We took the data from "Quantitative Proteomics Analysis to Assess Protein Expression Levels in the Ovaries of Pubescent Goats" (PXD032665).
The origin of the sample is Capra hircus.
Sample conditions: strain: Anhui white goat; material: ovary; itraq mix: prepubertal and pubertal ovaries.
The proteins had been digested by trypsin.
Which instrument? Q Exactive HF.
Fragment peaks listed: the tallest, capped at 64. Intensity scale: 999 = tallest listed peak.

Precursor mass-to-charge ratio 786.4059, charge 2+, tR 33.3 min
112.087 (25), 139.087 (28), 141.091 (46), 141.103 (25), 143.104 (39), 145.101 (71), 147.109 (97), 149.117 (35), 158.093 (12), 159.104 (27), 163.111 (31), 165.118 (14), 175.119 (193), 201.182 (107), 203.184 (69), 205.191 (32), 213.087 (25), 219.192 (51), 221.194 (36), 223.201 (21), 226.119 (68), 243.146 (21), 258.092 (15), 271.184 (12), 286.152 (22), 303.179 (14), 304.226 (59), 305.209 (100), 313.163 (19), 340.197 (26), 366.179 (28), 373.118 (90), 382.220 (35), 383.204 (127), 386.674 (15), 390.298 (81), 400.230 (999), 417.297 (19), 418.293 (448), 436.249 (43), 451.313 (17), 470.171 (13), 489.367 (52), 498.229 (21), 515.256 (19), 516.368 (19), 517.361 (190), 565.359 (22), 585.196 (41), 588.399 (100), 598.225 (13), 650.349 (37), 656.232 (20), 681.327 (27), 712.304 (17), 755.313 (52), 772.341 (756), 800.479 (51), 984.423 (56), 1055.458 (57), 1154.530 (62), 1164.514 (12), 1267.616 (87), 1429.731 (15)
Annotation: 175.119 is y1 +R; 303.179 is y2 +Q; 400.230 is y3 +P; 515.256 is y4 +D; 772.341 is y6 +PC[+57.0215]; 386.674 is y6++; 984.423 is y8 +PD; 1055.458 is y9 +A; 1154.530 is y10 +V; 418.293 is b1 +[+304.2054]-L; 517.361 is b2 +V; 588.399 is b3 +A; 800.479 is b5 +PD; 158.093 is y1-NH3; 286.152 is y2-NH3; 382.220 is y3-H2O; 383.204 is y3-NH3; 498.229 is y4-NH3; 755.313 is y6-NH3; 390.298 is a1; 489.367 is a2; 213.087 is int. PD; 226.119 is int. PQ; 258.092 is int. PC[+57.0215]; 373.118 is int. DPC[+57.0215]; 470.171 is int. PDPC[+57.0215]; 585.196 is int. PDPC[+57.0215]D; 598.225 is int. PC[+57.0215]DPQ; 112.087 is imm. R-NH3
Putative peptide: [+304.2054]-LVAPDPC[+57.0215]DPQR
Probability correct: 0.99
Formula: C60[13C]7H110N19[15N]O21S
Precursor mass error: -6.9 ppm
Matched intensity: 73%
Bonds covered: 8 of 10
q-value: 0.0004
Residues whose order the peaks leave open: P4-D5, P6-C7